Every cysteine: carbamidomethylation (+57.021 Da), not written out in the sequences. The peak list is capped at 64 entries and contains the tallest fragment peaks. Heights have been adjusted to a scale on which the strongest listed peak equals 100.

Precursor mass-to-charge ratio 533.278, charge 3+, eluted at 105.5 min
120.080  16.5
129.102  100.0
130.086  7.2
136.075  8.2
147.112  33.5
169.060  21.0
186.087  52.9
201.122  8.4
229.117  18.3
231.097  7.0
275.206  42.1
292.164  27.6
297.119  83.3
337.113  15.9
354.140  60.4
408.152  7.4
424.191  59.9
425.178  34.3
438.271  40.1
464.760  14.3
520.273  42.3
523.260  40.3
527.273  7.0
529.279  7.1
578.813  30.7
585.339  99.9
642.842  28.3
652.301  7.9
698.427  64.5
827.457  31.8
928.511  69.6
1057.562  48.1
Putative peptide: QGQGAVETEIFYKK
Certainty: toss-up
Could also be: QGQGAVETELFYKK (toss-up)
I/L variants: identical fragment masses.
Neutral mass: 1596.812 Da
Fragment ions (top candidate): 120.080 (imm F), 129.102 (y1-H2O), 130.086 (y1-NH3), 136.075 (imm Y), 147.112 (y1), 169.060 (b2-NH3), 186.087 (b2), 201.122 (int(VE-CO)), 229.117 (int(VE)), 231.097 (int(ET)), 275.206 (y2), 292.164 (int(YK)), 297.119 (b3-NH3), 354.140 (b4-NH3), 424.191 (b5-H2O), 425.178 (b5-NH3), 438.271 (y3), 464.760 (y7 2+), 520.273 (y8-H2O 2+), 523.260 (b6-H2O), 527.273 (prec-H2O 3+), 529.279 (y8 2+), 578.813 (y9 2+), 585.339 (y4), 642.842 (y11 2+), 652.301 (b7-H2O), 698.427 (y5), 827.457 (y6), 928.511 (y7), 1057.562 (y8)

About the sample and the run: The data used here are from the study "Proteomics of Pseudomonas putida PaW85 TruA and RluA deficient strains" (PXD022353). Derived from Pseudomonas putida KT2440. Conditions of this sample: strain: PaW85 (KT2440 isogenic); material: whole cells; genotype: wild type; medium: M9 glucose + casamino acids; time: mid-log phase. The peptides come from proteins digested with trypsin. What were the spectra measured on? LTQ Orbitrap XL.